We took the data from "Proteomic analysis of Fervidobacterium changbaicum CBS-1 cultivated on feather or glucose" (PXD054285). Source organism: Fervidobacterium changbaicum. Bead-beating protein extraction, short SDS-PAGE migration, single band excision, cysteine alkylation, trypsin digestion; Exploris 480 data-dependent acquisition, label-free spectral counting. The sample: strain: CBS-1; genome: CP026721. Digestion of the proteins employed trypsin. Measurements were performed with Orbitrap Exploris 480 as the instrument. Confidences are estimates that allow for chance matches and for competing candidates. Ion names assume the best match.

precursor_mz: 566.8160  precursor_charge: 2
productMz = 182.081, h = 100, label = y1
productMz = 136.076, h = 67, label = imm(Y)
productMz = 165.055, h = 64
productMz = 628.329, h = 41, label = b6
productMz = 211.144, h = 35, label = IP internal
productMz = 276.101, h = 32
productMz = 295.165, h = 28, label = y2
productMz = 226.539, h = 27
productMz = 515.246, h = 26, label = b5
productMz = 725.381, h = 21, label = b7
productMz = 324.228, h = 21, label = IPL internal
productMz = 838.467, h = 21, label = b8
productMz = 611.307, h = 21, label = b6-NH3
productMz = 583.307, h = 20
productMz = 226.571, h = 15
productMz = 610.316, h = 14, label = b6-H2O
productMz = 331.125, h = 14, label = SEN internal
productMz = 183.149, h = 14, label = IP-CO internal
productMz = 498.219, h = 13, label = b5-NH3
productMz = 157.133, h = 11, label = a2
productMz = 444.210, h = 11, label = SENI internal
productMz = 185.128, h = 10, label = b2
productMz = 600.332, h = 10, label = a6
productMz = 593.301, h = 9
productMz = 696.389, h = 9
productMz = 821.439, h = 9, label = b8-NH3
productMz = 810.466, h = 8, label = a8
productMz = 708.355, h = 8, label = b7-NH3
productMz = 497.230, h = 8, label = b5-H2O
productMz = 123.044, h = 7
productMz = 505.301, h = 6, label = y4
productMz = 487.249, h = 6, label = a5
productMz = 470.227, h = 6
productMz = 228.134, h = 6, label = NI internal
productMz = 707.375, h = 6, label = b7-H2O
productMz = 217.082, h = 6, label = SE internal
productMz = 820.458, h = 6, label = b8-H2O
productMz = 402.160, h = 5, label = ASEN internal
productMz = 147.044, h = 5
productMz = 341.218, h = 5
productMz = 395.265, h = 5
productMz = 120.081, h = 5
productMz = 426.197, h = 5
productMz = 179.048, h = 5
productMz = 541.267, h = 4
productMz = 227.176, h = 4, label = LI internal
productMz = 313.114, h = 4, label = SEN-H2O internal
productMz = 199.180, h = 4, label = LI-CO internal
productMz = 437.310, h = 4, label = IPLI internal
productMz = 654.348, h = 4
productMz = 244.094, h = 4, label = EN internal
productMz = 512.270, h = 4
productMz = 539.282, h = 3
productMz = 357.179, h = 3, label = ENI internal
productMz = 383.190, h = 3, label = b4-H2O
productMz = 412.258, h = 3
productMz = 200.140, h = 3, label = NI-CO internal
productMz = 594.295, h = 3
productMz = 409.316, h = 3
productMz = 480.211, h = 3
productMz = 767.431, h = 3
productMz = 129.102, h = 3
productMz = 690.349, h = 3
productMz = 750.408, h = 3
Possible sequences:
#1 LASENIPLIY (50%)
#2 LASENLPLIY (50%)
The sequence fits with Ile and with Leu.
Measured neutral mass: 1131.617 Da